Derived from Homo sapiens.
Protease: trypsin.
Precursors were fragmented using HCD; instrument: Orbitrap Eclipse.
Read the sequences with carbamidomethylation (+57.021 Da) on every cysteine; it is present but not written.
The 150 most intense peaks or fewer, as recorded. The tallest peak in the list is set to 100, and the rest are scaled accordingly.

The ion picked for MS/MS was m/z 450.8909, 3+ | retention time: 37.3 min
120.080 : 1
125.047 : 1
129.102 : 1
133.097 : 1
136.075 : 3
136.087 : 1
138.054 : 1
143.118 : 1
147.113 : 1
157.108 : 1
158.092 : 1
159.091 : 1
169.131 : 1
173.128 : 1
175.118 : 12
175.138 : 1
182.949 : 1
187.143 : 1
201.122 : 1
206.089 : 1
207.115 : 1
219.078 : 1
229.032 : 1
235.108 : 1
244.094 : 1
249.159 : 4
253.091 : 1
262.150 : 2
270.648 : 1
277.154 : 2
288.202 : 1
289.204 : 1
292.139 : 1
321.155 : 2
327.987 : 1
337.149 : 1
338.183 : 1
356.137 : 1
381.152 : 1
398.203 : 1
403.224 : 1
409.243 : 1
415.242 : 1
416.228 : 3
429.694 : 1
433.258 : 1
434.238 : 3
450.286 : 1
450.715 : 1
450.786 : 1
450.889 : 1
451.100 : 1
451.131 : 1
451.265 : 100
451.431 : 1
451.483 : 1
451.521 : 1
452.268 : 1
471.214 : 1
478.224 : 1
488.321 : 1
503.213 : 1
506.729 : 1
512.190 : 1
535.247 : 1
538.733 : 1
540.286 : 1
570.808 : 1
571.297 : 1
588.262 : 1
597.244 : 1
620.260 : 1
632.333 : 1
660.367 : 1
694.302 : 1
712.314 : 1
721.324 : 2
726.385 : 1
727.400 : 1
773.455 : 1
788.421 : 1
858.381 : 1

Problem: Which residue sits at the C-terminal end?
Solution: That is arginine (R).

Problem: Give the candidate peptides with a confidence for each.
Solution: HDQMLSVHDIR
Assignment confidence: 0.99

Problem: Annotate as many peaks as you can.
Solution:
175.118 → y1
288.202 → y2
403.224 → y3
540.286 → y4
270.648 → y4^2
726.385 → y6
253.091 → b2
381.152 → b3
512.190 → b4
712.314 → b6
157.108 → y1-H2O
158.092 → y1-NH3
694.302 → b6-H2O
450.889 → parent^3
289.204 → y2 M+1
Apparently also in the isolation window: IYAM(ox)HWGTDSR, 3+, precursor 451.54. Ions: y2 262.150, b2 277.154, y4 478.224, y5 535.247, y6 721.324, y7 858.381